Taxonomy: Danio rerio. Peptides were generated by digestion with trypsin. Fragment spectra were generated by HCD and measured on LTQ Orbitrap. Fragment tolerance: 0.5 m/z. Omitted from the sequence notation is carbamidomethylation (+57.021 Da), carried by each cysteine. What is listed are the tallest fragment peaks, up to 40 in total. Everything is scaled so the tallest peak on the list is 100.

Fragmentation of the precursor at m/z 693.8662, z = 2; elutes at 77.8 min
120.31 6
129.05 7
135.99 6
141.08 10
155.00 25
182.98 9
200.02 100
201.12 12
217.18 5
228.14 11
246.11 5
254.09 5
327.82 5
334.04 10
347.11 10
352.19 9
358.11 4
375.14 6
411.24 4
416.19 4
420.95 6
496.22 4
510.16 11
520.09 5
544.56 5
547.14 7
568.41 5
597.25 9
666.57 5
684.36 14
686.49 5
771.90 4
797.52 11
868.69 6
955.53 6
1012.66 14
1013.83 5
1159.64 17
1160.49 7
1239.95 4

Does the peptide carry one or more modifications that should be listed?
No, none to report.

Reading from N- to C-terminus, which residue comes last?
K = lysine.

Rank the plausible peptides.
NIFGSAISSYTVK
Estimated probability: 99%
Competing matches: none

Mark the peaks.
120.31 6 Imm-F
129.05 7 y1-H2O
135.99 6 Imm-Y
141.08 10 unknown
155.00 25 unknown
182.98 9 unknown
200.02 100 a2
201.12 12 unknown
217.18 5 unknown
228.14 11 b2
246.11 5 y2
254.09 5 unknown
327.82 5 unknown
334.04 10 unknown
347.11 10 y3 or a3
352.19 9 unknown
358.11 4 b3-NH3
375.14 6 b3
411.24 4 unknown
416.19 4 unknown
420.95 6 unknown
496.22 4 unknown
510.16 11 y4
520.09 5 unknown
544.56 5 unknown
547.14 7 unknown
568.41 5 unknown
597.25 9 y5
666.57 5 unknown
684.36 14 y6
686.49 5 b7-NH3
771.90 4 unknown
797.52 11 y7
868.69 6 unknown
955.53 6 y9
1012.66 14 y10
1013.83 5 y10 13C
1159.64 17 y11
1160.49 7 y11 13C
1239.95 4 unknown

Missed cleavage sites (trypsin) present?
Count: 0.